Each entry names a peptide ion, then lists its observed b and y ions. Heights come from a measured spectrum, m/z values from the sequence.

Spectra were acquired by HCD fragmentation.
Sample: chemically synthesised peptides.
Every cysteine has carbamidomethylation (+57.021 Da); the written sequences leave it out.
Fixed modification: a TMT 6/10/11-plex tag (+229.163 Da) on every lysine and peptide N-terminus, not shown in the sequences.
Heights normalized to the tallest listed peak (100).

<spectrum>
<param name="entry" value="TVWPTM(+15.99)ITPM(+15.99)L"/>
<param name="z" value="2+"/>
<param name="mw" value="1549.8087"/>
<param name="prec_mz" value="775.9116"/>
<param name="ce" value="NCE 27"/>
<mz_values>279.137 376.190 430.286 477.238 616.366 814.466 935.458 961.501 1074.586 1175.633</mz_values>
<intensity_values>6 100 4 9 15 3 1 6 9 54</intensity_values>
<annotation>"y2" "y3" "b2" "y4" "b3" "b5" "y8" "b6" "b7" "b8"</annotation>
</spectrum>

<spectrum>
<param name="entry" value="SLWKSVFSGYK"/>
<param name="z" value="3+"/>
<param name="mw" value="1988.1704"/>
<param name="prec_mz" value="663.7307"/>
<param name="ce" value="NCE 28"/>
<mz_values>317.202 376.276 430.286 487.315 530.831 539.339 580.366 596.361 616.366 653.900 683.393 687.413 697.416 725.927 780.453 807.458 830.461 836.995 929.529 973.624 1016.561 1060.656 1159.724 1306.792</mz_values>
<intensity_values>25 32 20 38 61 9 100 38 13 49 63 25 25 15 34 17 89 30 18 4 34 4 3 4</intensity_values>
<annotation>"b1" "y1" "b2" "b4++" "b5++" "y2" "b6++" "y3" "b3" "b7++" "y4" "y8++" "b8++" "b9++" "y9++" "b10++" "y5" "y10++" "y6" "b4" "y7" "b5" "b6" "b7"</annotation>
</spectrum>

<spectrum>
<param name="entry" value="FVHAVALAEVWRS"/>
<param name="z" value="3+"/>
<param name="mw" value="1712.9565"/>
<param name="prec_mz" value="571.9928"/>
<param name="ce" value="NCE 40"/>
<mz_values>262.151 307.187 342.705 377.239 392.239 427.758 448.230 476.307 547.299 613.366 676.341 684.403 747.378 860.462 931.500 1030.568 1101.605</mz_values>
<intensity_values>2 100 46 15 15 10 6 65 9 18 10 8 19 14 18 6 2</intensity_values>
<annotation>"y2" "b3++" "b4++" "b1" "b5++" "b6++" "y3" "b2" "y4" "b3" "y5" "b4" "y6" "y7" "y8" "y9" "y10"</annotation>
</spectrum>

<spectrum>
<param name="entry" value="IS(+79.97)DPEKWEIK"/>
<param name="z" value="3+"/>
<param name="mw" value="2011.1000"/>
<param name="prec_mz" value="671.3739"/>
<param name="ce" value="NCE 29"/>
<mz_values>343.254 376.276 489.360 510.253 581.373 604.820 618.402 625.280 694.421 697.860 751.935 762.381 804.482 818.923 835.434</mz_values>
<intensity_values>5 6 5 3 8 5 3 28 100 2 11 4 3 1 1</intensity_values>
<annotation>"b1" "y1" "y2" "b2" "y5++" "b6++" "y3" "b3" "y7++" "b7++" "y8++" "b8++" "y4" "b9++" "y9++"</annotation>
</spectrum>

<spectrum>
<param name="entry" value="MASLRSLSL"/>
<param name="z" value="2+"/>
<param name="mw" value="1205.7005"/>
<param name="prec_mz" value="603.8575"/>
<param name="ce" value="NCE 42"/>
<mz_values>132.102 219.134 361.211 394.736 432.248 438.252 494.794 519.280 538.310 575.351 632.364 688.435 775.467 846.504 875.497</mz_values>
<intensity_values>20 50 46 62 41 24 13 100 25 12 51 7 14 33 3</intensity_values>
<annotation>"y1" "y2" "b1" "b5++" "b2" "b6++" "b7++" "b3" "b8++" "y5" "b4" "y6" "y7" "y8" "b6"</annotation>
</spectrum>

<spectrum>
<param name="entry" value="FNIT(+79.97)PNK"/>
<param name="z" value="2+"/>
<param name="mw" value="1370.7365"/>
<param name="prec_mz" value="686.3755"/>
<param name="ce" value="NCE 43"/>
<mz_values>376.276 377.239 490.319 491.282 587.371 604.366</mz_values>
<intensity_values>71 52 19 88 100 21</intensity_values>
<annotation>"y1" "b1" "y2" "b2" "y3" "b3"</annotation>
</spectrum>

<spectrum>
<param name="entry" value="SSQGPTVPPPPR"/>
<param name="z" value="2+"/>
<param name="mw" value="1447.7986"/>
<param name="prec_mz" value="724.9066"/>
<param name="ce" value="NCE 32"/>
<mz_values>175.119 272.172 317.202 369.224 404.234 466.277 532.293 563.330 589.314 662.398 686.367 763.446 787.415 860.499 886.483 917.520 983.536 1045.579 1132.611 1274.694</mz_values>
<intensity_values>7 5 17 9 13 15 23 100 19 6 1 2 24 16 90 26 7 7 15 3</intensity_values>
<annotation>"y1" "y2" "b1" "y3" "b2" "y4" "b3" "y5" "b4" "y6" "b5" "y7" "b6" "y8" "b7" "y9" "b8" "y10" "y11" "b11"</annotation>
</spectrum>

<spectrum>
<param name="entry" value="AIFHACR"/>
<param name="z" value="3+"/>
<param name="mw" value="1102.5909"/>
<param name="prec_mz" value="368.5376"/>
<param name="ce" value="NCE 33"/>
<mz_values>175.119 272.126 301.207 335.150 345.661 349.713 385.232 402.203 406.187 414.291 543.246 561.360 690.314</mz_values>
<intensity_values>61 36 63 18 3 8 3 2 95 100 36 57 5</intensity_values>
<annotation>"y1" "y4++" "b1" "y2" "y5++" "b4++" "b5++" "y6++" "y3" "b2" "y4" "b3" "y5"</annotation>
</spectrum>

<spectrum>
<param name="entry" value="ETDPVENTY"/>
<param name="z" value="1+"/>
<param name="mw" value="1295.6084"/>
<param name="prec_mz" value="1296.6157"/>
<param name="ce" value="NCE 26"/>
<mz_values>359.213 460.260 526.214 575.287 672.340 722.336 771.409 837.362 900.451 1014.494 1115.542</mz_values>
<intensity_values>5 6 1 100 3 10 19 1 28 22 20</intensity_values>
<annotation>"b1" "b2" "y4" "b3" "b4" "y6" "b5" "y7" "b6" "b7" "b8"</annotation>
</spectrum>